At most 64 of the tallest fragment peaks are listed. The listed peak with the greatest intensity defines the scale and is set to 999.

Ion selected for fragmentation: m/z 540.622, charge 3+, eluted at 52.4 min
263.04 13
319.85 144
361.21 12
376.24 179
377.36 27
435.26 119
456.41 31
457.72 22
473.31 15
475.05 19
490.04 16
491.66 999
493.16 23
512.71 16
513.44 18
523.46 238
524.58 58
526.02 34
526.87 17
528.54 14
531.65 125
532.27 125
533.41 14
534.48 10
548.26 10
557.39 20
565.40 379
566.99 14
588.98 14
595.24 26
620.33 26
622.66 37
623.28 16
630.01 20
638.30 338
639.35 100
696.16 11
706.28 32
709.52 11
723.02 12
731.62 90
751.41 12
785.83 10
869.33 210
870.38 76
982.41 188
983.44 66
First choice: (+229.16)-EMSEYLFDK(+229.16)
Confidence in the match: high
Chemical formula: C68[13C]8H116N12[15N]2O22S
Backbone bonds with an ion: 5 of 8
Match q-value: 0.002
Species: Escherichia coli
Observed mass: 1618.844 Da
Termini: one end was not made by the enzyme
Order taken from the database: E1-E4
Assigned peaks: 319.85 [y3++], 376.24 [y1+], 377.36 [y1+ isotope], 435.26 [b5++], 457.72 [y5++], 491.66 [b6++], 565.40 [b7++], 620.33 [y3-H2O+], 638.30 [y3+], 639.35 [y3+ isotope], 706.28 [b4+], 751.41 [y4+], 869.33 [b5+], 870.38 [b5+ isotope], 982.41 [b6+], 983.44 [b6+ isotope]

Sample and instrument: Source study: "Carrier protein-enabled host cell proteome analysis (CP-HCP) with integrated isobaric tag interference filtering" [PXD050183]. This one is from Escherichia coli. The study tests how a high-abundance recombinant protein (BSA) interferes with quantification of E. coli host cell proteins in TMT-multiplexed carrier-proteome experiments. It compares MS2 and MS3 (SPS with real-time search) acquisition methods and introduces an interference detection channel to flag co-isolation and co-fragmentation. Sample details: strain: DH5-alpha; material: cell lysate digest; medium: LB broth. The enzyme used for digestion was trypsin. Note that the data were acquired on Orbitrap Fusion with CID fragmentation. The fragment scans are low resolution (about ±0.5 m/z).